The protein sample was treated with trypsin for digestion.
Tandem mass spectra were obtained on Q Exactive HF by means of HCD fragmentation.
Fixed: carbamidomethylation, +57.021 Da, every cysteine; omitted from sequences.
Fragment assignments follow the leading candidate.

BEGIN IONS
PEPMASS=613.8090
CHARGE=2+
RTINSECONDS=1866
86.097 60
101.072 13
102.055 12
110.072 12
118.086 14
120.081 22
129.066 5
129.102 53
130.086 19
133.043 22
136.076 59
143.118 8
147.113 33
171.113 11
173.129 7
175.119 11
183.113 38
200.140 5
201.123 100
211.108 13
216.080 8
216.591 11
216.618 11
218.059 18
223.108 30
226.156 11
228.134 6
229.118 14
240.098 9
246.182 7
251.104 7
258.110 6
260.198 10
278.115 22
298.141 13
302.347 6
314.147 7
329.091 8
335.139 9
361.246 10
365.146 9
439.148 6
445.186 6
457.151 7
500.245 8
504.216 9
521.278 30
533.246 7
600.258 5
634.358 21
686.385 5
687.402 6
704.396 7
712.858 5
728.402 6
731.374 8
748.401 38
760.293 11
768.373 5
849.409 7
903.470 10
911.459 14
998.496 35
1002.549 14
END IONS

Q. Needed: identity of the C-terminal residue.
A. K, that is, lysine.

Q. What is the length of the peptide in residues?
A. Peptide length = 10 residues.

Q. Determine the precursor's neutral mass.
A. First m/z − 1.00728, then × 2: 1225.603 Da.

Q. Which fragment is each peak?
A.
- 147.11: y1 +K
- 260.20: y2 +L
- 361.25: y3 +T
- 521.28: y4 +C
- 634.36: y5 +I
- 748.40: y6 +N
- 911.46: y7 +Y
- 998.50: y8 +S
- 229.12: b2 +EV
- 129.10: y1-18
- 130.09: y1-17
- 731.37: y6-17
- 211.11: b2-18
- 298.14: b3-18
- 102.06: a1
- 201.12: a2
- 200.14: NI-28 internal
- 223.11: SY-28 internal
- 228.13: NI internal
- 251.10: SY internal
- 278.12: YN internal
- 365.15: SYN internal
- 86.10: imm. L/I
- 133.04: imm. C(cam)
- 136.08: imm. Y

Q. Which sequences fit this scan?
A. EVSYNICTLK [high]

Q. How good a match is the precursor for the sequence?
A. The deviation from the calculated m/z of 613.8079 is +1.8 ppm.

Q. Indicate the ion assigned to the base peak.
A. You are looking at a2 at m/z 201.123, which corresponds to the first 2 residues (EV), charge 1+, minus CO.

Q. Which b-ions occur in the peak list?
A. b2.